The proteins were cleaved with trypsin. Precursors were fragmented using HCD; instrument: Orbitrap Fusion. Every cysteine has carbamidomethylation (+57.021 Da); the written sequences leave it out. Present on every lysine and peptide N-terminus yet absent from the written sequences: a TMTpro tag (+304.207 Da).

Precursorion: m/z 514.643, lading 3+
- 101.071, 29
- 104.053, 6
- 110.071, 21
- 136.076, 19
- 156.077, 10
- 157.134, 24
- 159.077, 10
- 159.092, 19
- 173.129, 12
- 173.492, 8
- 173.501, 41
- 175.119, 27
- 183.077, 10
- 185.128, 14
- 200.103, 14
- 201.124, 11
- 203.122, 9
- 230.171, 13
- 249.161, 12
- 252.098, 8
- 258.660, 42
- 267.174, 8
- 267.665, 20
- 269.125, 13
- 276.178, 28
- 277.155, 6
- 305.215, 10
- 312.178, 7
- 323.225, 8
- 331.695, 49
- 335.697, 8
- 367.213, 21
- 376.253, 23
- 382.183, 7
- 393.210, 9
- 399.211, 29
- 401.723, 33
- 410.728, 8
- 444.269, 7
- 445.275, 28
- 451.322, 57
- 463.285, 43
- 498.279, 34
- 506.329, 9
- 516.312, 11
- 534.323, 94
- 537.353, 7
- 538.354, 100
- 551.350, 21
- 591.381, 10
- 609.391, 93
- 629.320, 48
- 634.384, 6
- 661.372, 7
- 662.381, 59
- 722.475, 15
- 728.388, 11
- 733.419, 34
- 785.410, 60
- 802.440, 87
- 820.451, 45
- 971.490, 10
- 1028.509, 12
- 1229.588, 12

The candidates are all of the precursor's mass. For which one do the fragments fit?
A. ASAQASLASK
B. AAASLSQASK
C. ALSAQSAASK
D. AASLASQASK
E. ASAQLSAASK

Candidate A: ASAQASLASK.

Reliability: firm
Peak identities: y2 (538.354) | b3 (534.323) | y3 (609.391) | b6-H2O (802.440) | b4 (662.381) | y1 (451.322) | b6 (820.451) | b2 (463.285) | b5 (733.419) | Imm-Q (101.071) | b2-H2O (445.275) | internal-LA-CO (157.134) | b1 (376.253) | y4 (722.475) | internal-AQ (200.103) | internal-LA (185.128) | internal-SL-CO (173.129) | internal-SL (201.124) | b3-H2O (516.312) | whole tag (305.215) | y3-H2O (591.381) | internal-SA (159.077) | a3 (506.329) | a4 (634.384)